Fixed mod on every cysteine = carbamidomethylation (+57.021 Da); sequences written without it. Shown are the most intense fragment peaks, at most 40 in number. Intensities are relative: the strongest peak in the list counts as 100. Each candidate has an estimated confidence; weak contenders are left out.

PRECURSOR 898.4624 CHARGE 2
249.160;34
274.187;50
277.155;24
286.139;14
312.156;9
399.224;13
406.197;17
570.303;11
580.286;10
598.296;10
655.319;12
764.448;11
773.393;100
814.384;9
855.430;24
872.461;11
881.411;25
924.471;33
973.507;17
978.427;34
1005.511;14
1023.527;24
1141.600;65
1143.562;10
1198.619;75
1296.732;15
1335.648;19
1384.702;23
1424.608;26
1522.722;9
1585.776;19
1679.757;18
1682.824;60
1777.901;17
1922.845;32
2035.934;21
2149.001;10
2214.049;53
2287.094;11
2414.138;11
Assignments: y2 (274.187), y6 (773.393), y7 (872.461), y8 (973.507), y10 (1141.600), y11 (1198.619), y12 (1384.702), y15 (1585.776), y16 (1682.824), b6 (598.296), b7 (655.319), b11 (1023.527), b15 (1522.722), y7-NH3 (855.430), b6-H2O (580.286), b11-H2O (1005.511), a6 (570.303)
Rank 1: LPGGSWGPATVPWTDVR
Probability: 99%
PTMs: none; Molecular formula: C83H122N22O23; Mass error: +2.7 ppm; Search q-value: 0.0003; Protein's organism: Nematostella vectensis; Precursor neutral mass: 1794.910 Da; Order not fixed by the main ion series: G3-S5, P8-A9, P12-D15, V16-R17

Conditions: The analysed material came from Nematostella vectensis. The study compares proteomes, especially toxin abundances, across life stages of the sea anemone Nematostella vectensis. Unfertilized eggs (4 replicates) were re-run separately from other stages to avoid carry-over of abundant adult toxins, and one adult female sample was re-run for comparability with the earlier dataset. Enzyme used for proteolysis: trypsin. The instrument in this experiment was Q Exactive. Note that fragments of known charge are reported as if singly charged.